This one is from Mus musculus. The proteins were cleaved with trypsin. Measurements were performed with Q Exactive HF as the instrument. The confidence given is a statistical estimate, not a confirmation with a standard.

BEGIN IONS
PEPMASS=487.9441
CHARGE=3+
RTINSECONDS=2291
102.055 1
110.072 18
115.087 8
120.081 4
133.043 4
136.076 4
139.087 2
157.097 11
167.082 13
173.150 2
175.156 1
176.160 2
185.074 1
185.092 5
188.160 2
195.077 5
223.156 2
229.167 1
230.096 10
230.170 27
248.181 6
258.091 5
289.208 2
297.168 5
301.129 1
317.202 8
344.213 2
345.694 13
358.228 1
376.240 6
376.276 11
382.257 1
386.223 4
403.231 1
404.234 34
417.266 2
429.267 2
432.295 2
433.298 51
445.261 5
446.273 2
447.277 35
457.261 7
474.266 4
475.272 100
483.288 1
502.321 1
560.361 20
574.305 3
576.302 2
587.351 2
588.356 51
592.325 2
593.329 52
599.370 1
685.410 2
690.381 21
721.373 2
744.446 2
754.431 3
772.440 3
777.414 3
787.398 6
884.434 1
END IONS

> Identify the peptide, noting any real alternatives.
[TMT6plex]-SSAIPSPC[Carbamidomethyl]GK[TMT6plex]
Reliability: 99%

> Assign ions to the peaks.
ion	m/z
imm C(cam)	133.043
PS-CO internal	157.097
PS-H2O internal	167.082
PS internal	185.092
PC[Carbamidomethyl]-CO internal	230.096
cleaved tag	230.170
PC[Carbamidomethyl] internal	258.091
a1	289.208
y3++	297.168
b1	317.202
y4++	345.694
a2	376.240
y1	376.276
b2-H2O	386.223
b2	404.234
y2	433.298
a3	447.277
b3-H2O	457.261
b3	475.272
a4	560.361
y3-NH3	576.302
b4	588.356
y3	593.329
b5	685.410
y4	690.381
a6	744.446
b6-H2O	754.431
b6	772.440
y5	777.414

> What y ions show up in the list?
y1, y2, y3, y4 and y5.